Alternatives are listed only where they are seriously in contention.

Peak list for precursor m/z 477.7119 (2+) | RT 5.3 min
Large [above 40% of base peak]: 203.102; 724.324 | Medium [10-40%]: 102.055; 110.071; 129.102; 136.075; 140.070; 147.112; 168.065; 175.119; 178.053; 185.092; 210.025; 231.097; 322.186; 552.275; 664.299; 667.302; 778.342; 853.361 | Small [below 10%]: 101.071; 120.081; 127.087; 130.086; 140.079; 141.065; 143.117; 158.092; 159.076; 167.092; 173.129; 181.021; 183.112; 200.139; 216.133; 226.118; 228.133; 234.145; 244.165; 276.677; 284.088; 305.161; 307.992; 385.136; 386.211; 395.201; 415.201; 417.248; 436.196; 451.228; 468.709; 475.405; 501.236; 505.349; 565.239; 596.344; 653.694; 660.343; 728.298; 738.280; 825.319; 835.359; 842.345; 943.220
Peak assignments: y1 = 175.119 | y2 = 322.186 | y3 = 451.228 | y4 = 552.275 | y5 = 667.302 | y6 = 724.324 | y7 = 853.361 | b2 = 231.097 | y1-NH3 = 158.092 | y2-NH3 = 305.161 | y7-H2O = 835.359 | b4-H2O = 385.136 | a2 = 203.102 | p-H2O(2+) = 468.709 | imm(E) = 102.055 | imm(F) = 120.081
Peptide: TEGDTEFR (prob. 0.99)
Modifications: none
Intensity explained: 52%
Backbone bonds with an ion: 7 of 7
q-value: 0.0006
Organism: Dictyostelium discoideum
Neutral mass: 953.409 Da
Stretches of unproven order: none

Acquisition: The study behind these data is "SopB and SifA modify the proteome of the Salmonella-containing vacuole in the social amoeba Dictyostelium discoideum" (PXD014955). Species listed for the study: Dictyostelium discoideum and Salmonella enterica subsp. enterica serovar Typhimurium str. 14028S. Sample conditions: fraction: gel slice 4. Protease for the digest: trypsin. The instrument was Q Exactive, and the fragmentation method was HCD.